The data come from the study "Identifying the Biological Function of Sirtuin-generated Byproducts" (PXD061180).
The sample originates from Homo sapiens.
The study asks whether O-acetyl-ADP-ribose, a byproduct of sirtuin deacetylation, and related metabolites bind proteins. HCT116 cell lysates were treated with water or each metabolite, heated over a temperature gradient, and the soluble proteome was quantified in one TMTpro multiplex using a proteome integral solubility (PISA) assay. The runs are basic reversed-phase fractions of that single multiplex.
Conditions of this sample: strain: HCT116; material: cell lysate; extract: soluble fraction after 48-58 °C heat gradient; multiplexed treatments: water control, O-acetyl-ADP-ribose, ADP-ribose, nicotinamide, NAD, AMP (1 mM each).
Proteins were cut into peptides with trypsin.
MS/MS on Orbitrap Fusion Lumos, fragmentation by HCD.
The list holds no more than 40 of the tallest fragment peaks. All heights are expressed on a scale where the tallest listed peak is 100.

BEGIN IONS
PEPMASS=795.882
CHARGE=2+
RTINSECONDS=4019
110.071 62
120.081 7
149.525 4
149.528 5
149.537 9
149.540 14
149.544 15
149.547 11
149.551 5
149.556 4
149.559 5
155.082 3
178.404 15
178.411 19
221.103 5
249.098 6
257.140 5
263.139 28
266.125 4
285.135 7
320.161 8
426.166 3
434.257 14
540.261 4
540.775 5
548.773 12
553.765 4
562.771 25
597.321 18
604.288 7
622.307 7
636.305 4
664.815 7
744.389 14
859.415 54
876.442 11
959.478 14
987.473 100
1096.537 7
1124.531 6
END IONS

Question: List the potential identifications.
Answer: [TMTpro]-EYFDQHFGPF, 99%

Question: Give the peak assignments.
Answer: {"y2": 263.139, "y3": 320.161, "y5": 604.288, "b1": 434.257, "b2": 597.321, "b3": 744.389, "b4": 859.415, "b5": 987.473, "b6": 1124.531, "b6++": 562.771, "b7++": 636.305, "b8++": 664.815, "b6-H2O++": 553.765, "a5": 959.478, "a6": 1096.537, "internal GP": 155.082, "internal HF-CO": 257.140, "internal QH": 266.125, "internal HF": 285.135, "internal YFD": 426.166, "imm H": 110.071, "imm F": 120.081}

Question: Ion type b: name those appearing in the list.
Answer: b1, b2, b3, b4, b5, b6, b7 and b8.

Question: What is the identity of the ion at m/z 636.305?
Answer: m/z 636.305 = b7++; the first 7 residues (EYFDQHF), charge 2+.